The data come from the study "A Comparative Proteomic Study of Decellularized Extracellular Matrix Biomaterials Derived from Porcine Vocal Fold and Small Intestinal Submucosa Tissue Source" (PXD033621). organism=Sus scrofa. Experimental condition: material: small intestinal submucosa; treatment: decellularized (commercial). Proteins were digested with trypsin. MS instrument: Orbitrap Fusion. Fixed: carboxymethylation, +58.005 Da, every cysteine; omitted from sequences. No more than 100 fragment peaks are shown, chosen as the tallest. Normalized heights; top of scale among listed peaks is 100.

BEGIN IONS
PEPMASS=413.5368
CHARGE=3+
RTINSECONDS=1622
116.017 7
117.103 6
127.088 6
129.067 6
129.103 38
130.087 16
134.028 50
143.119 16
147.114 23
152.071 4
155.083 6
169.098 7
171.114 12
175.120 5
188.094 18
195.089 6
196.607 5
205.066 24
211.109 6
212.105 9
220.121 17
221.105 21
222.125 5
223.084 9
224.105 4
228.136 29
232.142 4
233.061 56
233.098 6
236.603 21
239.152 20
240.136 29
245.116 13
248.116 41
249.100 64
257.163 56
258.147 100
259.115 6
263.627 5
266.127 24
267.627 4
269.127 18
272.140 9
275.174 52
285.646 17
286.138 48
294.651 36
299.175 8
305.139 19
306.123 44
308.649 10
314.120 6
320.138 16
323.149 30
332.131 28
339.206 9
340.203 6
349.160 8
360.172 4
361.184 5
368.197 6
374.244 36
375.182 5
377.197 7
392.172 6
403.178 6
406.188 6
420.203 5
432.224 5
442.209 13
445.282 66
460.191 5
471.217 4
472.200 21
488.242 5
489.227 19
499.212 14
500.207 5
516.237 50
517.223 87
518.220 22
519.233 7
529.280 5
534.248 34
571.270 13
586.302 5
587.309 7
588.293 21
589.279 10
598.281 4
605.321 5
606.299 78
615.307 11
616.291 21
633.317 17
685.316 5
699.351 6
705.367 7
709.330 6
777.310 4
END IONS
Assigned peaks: 147.114 = y1 +K | 275.174 = y2 +Q | 374.244 = y3 +V | 445.282 = y4 +A | 606.299 = y5 +C | 705.367 = y6 +V | 266.127 = b2 +QH | 323.149 = b3 +G | 420.203 = b4 +P | 534.248 = b5 +N | 267.627 = b5^2 | 633.317 = b6 +V | 129.103 = y1-18 | 130.087 = y1-17 | 257.163 = y2-18 | 258.147 = y2-17 | 248.116 = b2-18 | 249.100 = b2-17 | 305.139 = b3-18 | 306.123 = b3-17 | 403.178 = b4-17 | 516.237 = b5-18 | 517.223 = b5-17 | 259.115 = b5-17^2 | 615.307 = b6-18 | 616.291 = b6-17 | 308.649 = b6-17^2 | 777.310 = b7-17 | 605.321 = a6 | 127.088 = int(GP-28) | 143.119 = int(AV-28) | 155.083 = int(GP) | 171.114 = int(AV) | 195.089 = int(HG) | 205.066 = int(CA-28) | 212.105 = int(PN) | 228.136 = int(VQ) | 233.061 = int(CA) | 269.127 = int(GPN) | 299.175 = int(AVQ) | 332.131 = int(VCA) | 368.197 = int(GPNV) | 406.188 = int(HGPN) | 460.191 = int(CAVQ)
Peptide: QHGPNVCAVQK - 0.99
Mods: only the fixed ones | Molecular formula: C51H83N17O17S | Calculated mass: 1237.5874 Da | Mass error: +1.0 ppm | Neutral mass: 1237.589 Da